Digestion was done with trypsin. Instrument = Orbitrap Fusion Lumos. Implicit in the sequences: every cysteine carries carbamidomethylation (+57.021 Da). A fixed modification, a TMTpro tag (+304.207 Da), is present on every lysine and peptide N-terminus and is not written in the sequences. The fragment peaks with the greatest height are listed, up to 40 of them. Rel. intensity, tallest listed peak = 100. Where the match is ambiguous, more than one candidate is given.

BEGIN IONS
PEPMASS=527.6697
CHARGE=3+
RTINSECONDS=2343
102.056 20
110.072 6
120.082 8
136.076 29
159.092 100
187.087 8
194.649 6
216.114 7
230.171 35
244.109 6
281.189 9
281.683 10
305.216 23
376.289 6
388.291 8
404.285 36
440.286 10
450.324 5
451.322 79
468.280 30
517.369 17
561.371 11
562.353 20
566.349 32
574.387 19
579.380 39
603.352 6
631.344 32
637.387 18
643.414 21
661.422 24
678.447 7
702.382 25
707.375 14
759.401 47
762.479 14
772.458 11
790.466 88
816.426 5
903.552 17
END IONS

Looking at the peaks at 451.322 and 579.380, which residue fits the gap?
Observed 128.058, residue mass 128.059, matched to glutamine (Q).

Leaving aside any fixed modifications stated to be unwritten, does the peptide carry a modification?
No modifications to list.

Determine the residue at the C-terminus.
K (lysine).

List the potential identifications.
VIGSELVQK (confident, 99%)

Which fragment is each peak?
immonium E (102.06), y2-NH3++ (281.68), cleaved tag (305.22), a1 (376.29), b1 (404.29), y1 (451.32), b2 (517.37), y2-H2O (561.37), y2-NH3 (562.35), b3 (574.39), y2 (579.38), b4-H2O (643.41), b4 (661.42), y3 (678.45), b5-H2O (772.46), b5 (790.47), b6 (903.55)

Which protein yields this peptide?
26S proteasome regulatory subunit 7 (Psmc2, P46471), residues 240 to 248.

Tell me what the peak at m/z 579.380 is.
At m/z 579.380 the ion is y2, which denotes the last 2 residues (QK), charge 1+.

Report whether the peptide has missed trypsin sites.
It has none.

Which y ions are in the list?
y1, y2 and y3.